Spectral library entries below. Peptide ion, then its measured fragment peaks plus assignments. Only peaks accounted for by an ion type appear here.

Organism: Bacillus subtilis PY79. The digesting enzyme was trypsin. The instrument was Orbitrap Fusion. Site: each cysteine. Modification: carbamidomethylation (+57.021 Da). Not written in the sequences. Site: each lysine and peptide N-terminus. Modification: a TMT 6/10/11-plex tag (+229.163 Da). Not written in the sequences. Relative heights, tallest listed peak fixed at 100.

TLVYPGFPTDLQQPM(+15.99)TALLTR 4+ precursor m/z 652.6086
120.081 | 65 "imm F"
136.075 | 33 "imm Y"
175.119 | 11 "y1"
230.171 | 53 "intact tag"
259.141 | 8 "y2-17"
296.125 | 14 "int(PTD-18)"
314.135 | 25 "int(PTD)"
331.218 | 11 "b1"
427.220 | 8 "int(PTDL)"
444.303 | 42 "b2"
502.335 | 12 "y4"
515.377 | 9 "a3"
543.372 | 100 "b3"
555.279 | 10 "int(PTDLQ)"
573.373 | 11 "y5"
615.278 | 7 "int(PGFPTD)"
674.420 | 17 "y6"
678.440 | 10 "a4"
706.436 | 88 "b4"
757.457 | 9 "y7-64"
854.513 | 72 "y8-64"
860.510 | 52 "b6"
900.493 | 7 "y8-18"
918.513 | 50 "y8"
979.582 | 18 "a7"
982.571 | 16 "y9-64"
1007.579 | 19 "b7"
1110.632 | 8 "y10-64"
Probability correct: 99%

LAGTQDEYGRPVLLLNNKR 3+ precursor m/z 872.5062
136.076 | 3 "imm Y"
175.119 | 6 "y1"
230.171 | 31 "intact tag"
315.260 | 11 "a1"
343.255 | 12 "b1"
414.293 | 6 "b2"
471.314 | 3 "b3"
572.363 | 4 "b4"
629.394 | 3 "y3-17"
700.424 | 4 "b5"
743.442 | 4 "y4-17"
760.466 | 2 "y4"
815.449 | 19 "b6"
944.492 | 8 "b7"
969.605 | 2 "y6-17"
986.633 | 3 "y6"
1099.715 | 3 "y7"
1164.571 | 3 "b9"
1278.812 | 8 "y9-17"
1292.686 | 3 "a10"
1295.838 | 30 "y9"
1303.650 | 3 "b10-17"
1320.678 | 10 "b10"
1655.003 | 5 "y12-17"
1672.026 | 8 "y12"
1784.045 | 12 "y13-17"
1801.068 | 19 "y13"
1899.075 | 3 "y14-17"
1916.093 | 3 "y14"
2185.201 | 4 "y17-17"
2202.222 | 8 "y17"
2256.236 | 13 "y18-17"
2273.260 | 19 "y18"
2441.381 | 4 "b18"
2615.510 | 100 "prec"
Probability correct: 99%

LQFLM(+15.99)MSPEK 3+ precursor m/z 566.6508
102.055 | 2 "imm E"
104.053 | 5 "imm M"
120.081 | 18 "imm F"
230.171 | 24 "intact tag"
279.084 | 4 "int(M(+15.99)M)"
315.261 | 4 "a1"
343.256 | 10 "b1"
376.277 | 39 "y1"
471.315 | 42 "b2"
487.310 | 5 "y2-18"
505.321 | 24 "y2"
584.364 | 2 "y3-18"
590.390 | 18 "a3"
602.374 | 100 "y3"
618.383 | 90 "b3"
689.407 | 19 "y4"
703.474 | 11 "a4"
731.468 | 73 "b4"
802.436 | 2 "y5-18"
814.506 | 16 "b5-64"
820.447 | 10 "y5"
860.496 | 7 "b5-18"
878.504 | 26 "b5"
903.486 | 3 "y6-64"
945.548 | 2 "b6-64"
1009.546 | 2 "b6"
1032.575 | 4 "b7-64"
Probability correct: 99%